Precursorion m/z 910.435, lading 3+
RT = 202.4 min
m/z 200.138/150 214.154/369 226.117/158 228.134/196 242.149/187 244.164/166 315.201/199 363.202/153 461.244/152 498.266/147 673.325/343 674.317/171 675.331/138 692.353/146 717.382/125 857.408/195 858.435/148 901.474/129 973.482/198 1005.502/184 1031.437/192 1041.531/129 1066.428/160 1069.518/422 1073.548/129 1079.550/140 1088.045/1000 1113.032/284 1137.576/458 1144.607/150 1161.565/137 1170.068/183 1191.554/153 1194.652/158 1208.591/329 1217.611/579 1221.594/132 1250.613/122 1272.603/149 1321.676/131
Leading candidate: VSGFNSGADDYLTK(+57.02)PFDLEELQAR [25%] or VSGFNSGAD(+57.02)DYLTKPFDLEELQAR [5%] or VSGFNSGADD(+57.02)YLTKPFDLEELQAR [5%]
The doubt is over which residue is modified.
Peak annotations for the first candidate: 1217.611 = y10 | 1069.518 = y18(2+) | 1113.032 = y19(2+) | 973.482 = y8 | 1005.502 = y16(2+) | 1170.068 = y20(2+) | 226.117 = b3-H2O | 1161.565 = y20-NH3(2+)

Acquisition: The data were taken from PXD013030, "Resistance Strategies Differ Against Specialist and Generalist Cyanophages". Sample conditions: organism: Synechococcus; treatment: cyanophage infection. Proteolysis was carried out with trypsin. MS2 spectra: HCD, acquired on Q Exactive.